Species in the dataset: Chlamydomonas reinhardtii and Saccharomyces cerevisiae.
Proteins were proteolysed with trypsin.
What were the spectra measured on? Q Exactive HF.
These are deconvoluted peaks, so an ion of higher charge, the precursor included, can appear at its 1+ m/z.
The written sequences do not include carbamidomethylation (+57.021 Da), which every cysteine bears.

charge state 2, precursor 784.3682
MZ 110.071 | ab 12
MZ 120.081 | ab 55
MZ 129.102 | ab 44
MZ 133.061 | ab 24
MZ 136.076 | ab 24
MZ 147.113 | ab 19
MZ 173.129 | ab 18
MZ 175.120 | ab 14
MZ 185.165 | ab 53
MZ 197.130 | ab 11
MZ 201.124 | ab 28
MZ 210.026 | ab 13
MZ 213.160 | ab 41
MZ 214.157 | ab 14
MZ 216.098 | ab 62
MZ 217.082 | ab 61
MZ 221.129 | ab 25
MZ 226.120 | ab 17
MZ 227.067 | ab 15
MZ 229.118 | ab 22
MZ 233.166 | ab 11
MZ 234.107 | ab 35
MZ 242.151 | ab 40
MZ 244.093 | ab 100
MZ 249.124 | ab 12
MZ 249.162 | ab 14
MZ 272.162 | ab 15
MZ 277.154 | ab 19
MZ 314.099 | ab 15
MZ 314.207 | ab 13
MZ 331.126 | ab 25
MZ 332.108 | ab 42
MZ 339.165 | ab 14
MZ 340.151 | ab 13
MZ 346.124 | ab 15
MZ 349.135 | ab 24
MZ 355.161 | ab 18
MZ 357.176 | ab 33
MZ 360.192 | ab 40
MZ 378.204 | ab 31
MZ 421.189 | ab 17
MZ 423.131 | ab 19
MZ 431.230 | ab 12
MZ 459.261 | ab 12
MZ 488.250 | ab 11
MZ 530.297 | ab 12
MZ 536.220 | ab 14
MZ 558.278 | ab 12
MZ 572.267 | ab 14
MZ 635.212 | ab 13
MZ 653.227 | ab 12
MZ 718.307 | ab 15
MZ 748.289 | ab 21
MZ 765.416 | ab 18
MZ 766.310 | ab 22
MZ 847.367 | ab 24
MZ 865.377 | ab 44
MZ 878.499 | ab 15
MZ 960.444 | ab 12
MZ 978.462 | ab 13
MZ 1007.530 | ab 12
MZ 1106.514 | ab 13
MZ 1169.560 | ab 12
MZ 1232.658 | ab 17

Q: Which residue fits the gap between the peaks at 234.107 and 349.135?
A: A residue mass of 115.027, that of aspartate (D), matches the observed gap of 115.028.

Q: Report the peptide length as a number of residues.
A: The peptide has 13 residues.

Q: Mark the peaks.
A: [(216.098, "y2-H2O"), (217.082, "y2-NH3"), (120.081, "immonium F"), (185.165, "a2"), (865.377, "b7"), (332.108, "y3-NH3"), (213.160, "b2"), (234.107, "y2"), (357.176, "internal QID"), (331.126, "y3-H2O"), (349.135, "y3"), (847.367, "b7-H2O"), (423.131, "internal DCF"), (421.189, "internal CFL"), (718.307, "b6"), (346.124, "internal TED"), (536.220, "internal DCFL"), (572.267, "y5-H2O"), (978.462, "b8"), (314.207, "b3"), (1106.514, "b9"), (960.444, "b8-H2O"), (558.278, "b5")]

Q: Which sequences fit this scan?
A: {"IVTEDCFLQIDQS": "high"}

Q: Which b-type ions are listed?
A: b2, b3, b5, b6, b7, b8 and b9.

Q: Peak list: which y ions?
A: y2 and y3.

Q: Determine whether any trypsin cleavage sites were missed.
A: No, none.